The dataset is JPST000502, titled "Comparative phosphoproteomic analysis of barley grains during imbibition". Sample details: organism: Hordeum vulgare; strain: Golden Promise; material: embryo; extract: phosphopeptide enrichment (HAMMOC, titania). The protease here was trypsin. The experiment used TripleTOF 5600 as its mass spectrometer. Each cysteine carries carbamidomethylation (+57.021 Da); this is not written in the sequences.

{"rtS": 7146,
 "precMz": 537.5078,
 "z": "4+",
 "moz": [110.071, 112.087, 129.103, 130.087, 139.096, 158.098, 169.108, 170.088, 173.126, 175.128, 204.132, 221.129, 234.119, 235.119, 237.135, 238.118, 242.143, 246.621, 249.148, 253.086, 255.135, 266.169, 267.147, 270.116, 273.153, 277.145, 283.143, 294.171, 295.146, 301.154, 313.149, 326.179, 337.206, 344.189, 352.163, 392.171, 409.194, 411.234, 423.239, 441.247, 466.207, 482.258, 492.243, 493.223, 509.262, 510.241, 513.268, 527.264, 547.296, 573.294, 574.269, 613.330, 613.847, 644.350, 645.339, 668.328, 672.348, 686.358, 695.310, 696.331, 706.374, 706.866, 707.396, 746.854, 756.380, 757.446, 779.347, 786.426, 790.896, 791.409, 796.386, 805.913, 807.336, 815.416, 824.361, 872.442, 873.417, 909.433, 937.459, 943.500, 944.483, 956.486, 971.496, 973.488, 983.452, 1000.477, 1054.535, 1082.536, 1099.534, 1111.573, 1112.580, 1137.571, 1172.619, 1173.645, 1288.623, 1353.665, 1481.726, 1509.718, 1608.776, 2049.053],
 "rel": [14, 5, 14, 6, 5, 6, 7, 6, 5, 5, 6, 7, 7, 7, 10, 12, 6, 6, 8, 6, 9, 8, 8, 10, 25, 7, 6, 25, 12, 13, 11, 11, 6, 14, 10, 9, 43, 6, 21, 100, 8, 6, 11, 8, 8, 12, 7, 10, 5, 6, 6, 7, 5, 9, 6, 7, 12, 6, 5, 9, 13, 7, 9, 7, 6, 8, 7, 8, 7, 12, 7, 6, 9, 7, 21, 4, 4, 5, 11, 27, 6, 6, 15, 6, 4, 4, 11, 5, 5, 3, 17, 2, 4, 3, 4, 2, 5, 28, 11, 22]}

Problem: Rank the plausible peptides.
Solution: RHDTQGELPRDFGVPAS[+79.9663]GK [99%]

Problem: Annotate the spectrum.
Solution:
y5-H3PO4	441.247
b3	409.194
b13	1509.718
b2	294.171
y3-H3PO4	273.153
b7	824.361
y11-H3PO4	1112.580
y4-H3PO4	344.189
Imm-H	110.071
y1-H2O	129.103
y14-H3PO4^2	706.374
int PRDFGV	672.348
b4	510.241
b14	1608.776
b8^3	313.149
b8	937.459
y5^2	270.116
b7-NH3	807.336
b3-NH3	392.171
a2	266.169
b4-NH3	493.223
b13-NH3^2	746.854
b2-NH3	277.145
y5-H3PO4^2	221.129
y12-H3PO4^2	613.330
b14-NH3^2	796.386
y1-NH3	130.087
y2	204.132
b4-H2O^2	246.621
Imm-R-NH3	112.087
b6	695.310
a13	1481.726
b11-NH3	1288.623

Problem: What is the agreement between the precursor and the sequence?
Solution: Calculated m/z 537.5062 implies an error of +3.0 ppm.